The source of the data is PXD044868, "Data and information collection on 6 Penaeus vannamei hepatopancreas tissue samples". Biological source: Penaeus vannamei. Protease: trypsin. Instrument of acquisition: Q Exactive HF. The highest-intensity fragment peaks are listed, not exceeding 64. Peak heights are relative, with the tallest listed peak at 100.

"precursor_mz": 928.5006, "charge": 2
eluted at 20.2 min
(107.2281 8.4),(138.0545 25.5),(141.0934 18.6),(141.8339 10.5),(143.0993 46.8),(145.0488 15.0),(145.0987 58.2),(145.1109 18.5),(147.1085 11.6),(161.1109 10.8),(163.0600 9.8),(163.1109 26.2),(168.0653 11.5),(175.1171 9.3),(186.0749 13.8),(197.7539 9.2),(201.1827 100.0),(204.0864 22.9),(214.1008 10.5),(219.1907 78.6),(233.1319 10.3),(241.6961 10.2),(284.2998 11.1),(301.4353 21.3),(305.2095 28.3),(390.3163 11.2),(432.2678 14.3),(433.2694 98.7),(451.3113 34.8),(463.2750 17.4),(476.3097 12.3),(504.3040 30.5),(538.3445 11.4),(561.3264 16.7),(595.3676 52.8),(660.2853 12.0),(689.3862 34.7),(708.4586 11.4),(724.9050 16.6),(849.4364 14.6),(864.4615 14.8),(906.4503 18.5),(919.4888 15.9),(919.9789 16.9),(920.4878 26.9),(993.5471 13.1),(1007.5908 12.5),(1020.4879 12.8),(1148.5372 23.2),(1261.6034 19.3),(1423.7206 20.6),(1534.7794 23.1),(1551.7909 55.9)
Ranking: {"[iTRAQ8plex]-QAGQC[Carbamidomethyl]GNQIGSK[iTRAQ8plex]": 0.99}
Mods: an iTRAQ 8-plex tag on the N-terminus, carbamidomethylation on C5 and an iTRAQ 8-plex tag on K12; Chemical formula: C62[13C]14H130N24[15N]2O25S; Precursor mass error: +1.9 ppm; Matched intensity: 40%; Cleavages seen: 11 of 11; Protein: Tubulin beta chain (tub, A0A3S5HJG4); Location: 8-19; Neutral mass: 1854.987 Da; Order not shown by the fragments: none
Labelled peaks: 305.2095 [tag ion]; 433.2694 [b1]; 451.3113 [y1]; 476.3097 [a2]; 504.3040 [b2]; 538.3445 [y2]; 561.3264 [b3]; 595.3676 [y3]; 689.3862 [b4]; 708.4586 [y4]; 906.4503 [b6]; 919.4888 [prec-18^2]; 919.9789 [prec-17^2]; 920.4878 [prec-17^2 iso1]; 1007.5908 [y7]; 1020.4879 [b7]; 1148.5372 [b8]; 1261.6034 [b9]; 1423.7206 [y11]